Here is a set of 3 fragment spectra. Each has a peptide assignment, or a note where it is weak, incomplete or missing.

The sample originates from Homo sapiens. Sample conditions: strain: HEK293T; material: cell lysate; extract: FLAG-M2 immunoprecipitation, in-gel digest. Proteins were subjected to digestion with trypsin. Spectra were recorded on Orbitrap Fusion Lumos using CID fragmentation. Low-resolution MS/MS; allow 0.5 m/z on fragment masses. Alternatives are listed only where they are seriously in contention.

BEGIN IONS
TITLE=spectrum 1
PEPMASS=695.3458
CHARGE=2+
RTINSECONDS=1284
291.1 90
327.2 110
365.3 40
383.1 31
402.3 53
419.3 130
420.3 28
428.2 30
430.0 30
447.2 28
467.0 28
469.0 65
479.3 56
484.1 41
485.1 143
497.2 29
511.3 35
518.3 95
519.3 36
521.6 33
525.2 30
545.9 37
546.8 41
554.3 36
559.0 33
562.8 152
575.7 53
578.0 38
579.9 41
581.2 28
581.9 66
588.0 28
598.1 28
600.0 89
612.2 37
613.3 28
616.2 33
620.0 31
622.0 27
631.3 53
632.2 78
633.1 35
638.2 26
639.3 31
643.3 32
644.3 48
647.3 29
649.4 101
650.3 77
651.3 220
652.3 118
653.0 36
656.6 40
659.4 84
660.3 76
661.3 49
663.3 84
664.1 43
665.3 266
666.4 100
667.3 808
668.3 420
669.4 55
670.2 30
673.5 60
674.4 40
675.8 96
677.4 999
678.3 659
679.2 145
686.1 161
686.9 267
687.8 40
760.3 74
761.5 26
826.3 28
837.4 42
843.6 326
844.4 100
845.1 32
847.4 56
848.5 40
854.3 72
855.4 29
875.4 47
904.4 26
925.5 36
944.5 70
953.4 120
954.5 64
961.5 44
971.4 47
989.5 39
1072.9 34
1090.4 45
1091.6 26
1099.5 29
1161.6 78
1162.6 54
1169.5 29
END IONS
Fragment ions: y3 +SGK 291.1, y4 +Q 419.3, y5 +V 518.3, y7 +EL 760.3, y8 +S 847.4, y9 +N 961.5, y10 +T(fo) 1090.4, y11 +A 1161.6, b9 971.4, b10 +Q 1099.5, b5-H2O 525.2, b6-H2O 612.2, b8-H2O 854.3, b9-H2O 953.4, b11-NH3 1169.5, p-H2O 2+ 686.1, y4 isotope 420.3, y5 isotope 519.3, y7 isotope 761.5, y10 isotope 1091.6, y11 isotope 1162.6
Shortlist:
* EVAT(fo)NSELVQSGK, likely, 65%
* EVATNS(fo)ELVQSGK, unlikely, 25%

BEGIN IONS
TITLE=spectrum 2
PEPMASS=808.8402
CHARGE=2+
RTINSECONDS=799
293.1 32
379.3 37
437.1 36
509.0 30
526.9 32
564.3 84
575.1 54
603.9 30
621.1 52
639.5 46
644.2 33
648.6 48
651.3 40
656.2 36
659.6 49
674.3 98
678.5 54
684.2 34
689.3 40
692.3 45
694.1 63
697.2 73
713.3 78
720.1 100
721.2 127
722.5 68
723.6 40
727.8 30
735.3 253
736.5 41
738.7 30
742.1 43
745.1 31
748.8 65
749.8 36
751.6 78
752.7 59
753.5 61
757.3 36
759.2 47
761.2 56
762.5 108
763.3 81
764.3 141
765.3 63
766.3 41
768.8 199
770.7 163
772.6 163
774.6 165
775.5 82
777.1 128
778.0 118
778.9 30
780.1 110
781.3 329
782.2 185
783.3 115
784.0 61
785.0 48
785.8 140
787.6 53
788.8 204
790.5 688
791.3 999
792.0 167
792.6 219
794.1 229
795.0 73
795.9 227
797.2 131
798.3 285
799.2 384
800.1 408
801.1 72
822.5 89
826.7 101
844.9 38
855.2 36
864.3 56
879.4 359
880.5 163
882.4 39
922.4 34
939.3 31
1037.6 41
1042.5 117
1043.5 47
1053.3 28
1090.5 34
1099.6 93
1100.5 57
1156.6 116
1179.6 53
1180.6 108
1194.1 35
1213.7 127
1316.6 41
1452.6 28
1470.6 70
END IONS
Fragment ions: y6 564.3, y8 +GG 678.5, y9 +G 735.3, y10 +S 822.5, y11 +G 879.4, y12 +Y 1042.5, y13 +G 1099.6, y14 +G 1156.6, y15 +G 1213.7, b8 575.1, b11 +YGS 882.4, b12 +G 939.3, b14 +GG 1053.3, b19 1470.6, b9-H2O 720.1, b11-H2O 864.3, b19-H2O 1452.6, p-H2O 2+ 800.1, y9 isotope 736.5, y11 isotope 880.5, y12 isotope 1043.5, y13 isotope 1100.5
Shortlist:
* (fo)-GGSSSGGGYGSGGGGSSSVK, possible, 50%
* GGS(fo)SSGGGYGSGGGGSSSVK, unlikely, 25%
* GGSS(fo)SGGGYGSGGGGSSSVK, unlikely, 5%
* GGSSS(fo)GGGYGSGGGGSSSVK, unlikely, 5%

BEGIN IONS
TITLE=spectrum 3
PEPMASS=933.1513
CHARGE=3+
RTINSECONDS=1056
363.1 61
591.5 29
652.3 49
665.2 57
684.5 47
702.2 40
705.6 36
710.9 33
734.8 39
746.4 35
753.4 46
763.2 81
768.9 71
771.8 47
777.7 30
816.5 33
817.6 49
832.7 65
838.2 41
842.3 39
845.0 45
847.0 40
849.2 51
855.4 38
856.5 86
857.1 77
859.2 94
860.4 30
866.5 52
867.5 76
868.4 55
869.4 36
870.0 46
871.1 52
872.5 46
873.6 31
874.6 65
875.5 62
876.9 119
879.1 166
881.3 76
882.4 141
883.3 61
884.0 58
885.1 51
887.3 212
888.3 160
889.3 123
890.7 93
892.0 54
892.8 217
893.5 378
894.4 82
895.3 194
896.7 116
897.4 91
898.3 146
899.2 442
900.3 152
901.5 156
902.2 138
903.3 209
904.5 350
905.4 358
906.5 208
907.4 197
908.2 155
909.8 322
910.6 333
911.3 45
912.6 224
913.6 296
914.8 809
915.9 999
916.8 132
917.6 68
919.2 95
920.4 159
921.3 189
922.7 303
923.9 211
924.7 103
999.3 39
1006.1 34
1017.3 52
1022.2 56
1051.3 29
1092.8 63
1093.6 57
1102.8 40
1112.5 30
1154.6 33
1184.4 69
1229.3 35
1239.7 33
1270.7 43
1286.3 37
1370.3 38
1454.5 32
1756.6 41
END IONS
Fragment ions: none made
Shortlist: no peptide assigned